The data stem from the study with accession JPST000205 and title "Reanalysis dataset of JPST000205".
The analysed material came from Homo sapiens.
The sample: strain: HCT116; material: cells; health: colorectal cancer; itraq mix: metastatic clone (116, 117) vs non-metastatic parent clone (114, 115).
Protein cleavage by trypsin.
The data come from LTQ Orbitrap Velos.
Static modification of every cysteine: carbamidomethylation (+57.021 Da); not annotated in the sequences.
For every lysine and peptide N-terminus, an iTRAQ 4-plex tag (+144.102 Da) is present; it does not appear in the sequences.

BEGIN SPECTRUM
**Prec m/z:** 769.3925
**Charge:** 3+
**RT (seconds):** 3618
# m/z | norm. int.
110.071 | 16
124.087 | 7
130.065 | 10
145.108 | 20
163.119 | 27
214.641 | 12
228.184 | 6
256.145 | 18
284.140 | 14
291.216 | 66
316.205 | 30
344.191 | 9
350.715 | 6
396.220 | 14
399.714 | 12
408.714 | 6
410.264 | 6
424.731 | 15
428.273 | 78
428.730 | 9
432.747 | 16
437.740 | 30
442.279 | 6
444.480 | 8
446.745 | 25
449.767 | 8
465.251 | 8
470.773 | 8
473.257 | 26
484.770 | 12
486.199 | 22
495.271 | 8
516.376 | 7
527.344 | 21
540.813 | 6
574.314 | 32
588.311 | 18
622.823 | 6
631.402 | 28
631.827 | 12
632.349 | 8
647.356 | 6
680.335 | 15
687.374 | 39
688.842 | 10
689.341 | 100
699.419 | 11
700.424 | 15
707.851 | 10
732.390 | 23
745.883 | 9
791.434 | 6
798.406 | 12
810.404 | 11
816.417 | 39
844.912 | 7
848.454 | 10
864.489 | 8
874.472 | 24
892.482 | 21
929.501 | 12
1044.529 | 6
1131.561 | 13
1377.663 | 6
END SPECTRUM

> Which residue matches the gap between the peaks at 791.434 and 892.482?
The spacing of 101.048 matches threonine (T), whose residue mass is 101.048.

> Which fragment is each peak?
291.216 y1 +K
428.273 y2 +H
214.641 y2++
527.344 y3 +V
687.374 y4 +C
344.191 y4++
816.417 y5 +E
408.714 y5++
929.501 y6 +I
465.251 y6++
1044.529 y7 +D
1131.561 y8 +S
707.851 y10++ +PW
516.376 b2 +VK
631.402 b3 +D
316.205 b3++
791.434 b4 +C
396.220 b4++
892.482 b5 +T
446.745 b5++
495.271 b6++ +P
588.311 b7++ +W
631.827 b8++ +S
1377.663 b9 +D
689.341 b9++
745.883 b10++ +I
810.404 b11++ +E
410.264 y2-H2O
798.406 y5-H2O
874.472 b5-H2O
437.740 b5-H2O++
622.823 b8-H2O++
680.335 b9-H2O++
864.489 a5
256.145 int. PW-CO
284.140 int. PW
486.199 int. PWSD
110.071 imm(H)
145.108 cleaved tag

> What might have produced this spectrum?
VKDCTPWSDIECVHK (confidence 0.99)

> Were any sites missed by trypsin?
Number missed: 1, directly after K2.